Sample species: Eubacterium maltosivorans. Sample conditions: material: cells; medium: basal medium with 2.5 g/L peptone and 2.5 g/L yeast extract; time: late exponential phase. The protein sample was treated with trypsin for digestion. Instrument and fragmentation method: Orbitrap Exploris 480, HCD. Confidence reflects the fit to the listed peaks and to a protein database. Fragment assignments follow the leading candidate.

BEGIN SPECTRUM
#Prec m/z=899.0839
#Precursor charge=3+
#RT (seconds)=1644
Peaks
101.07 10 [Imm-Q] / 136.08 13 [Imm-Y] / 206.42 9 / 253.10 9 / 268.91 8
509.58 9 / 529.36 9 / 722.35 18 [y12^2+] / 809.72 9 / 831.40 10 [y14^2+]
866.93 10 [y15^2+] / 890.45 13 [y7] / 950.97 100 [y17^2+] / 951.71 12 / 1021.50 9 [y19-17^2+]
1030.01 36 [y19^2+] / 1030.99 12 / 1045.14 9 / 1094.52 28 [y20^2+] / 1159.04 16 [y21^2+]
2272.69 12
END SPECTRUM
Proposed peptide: YSQEEGTPAAAFPNQVDEAVMERR
ID confidence: very likely, 90%
Next best: none
Mods: none; Explained intensity: 73%; Backbone bonds with an ion: 8 of 23; Taxon: Eubacterium maltosivorans; Neutral mass: 2694.230 Da; Order taken from the database: Y1-Q3, G6-T7, P8-A9, A11-F12, P13-D17, E18-R24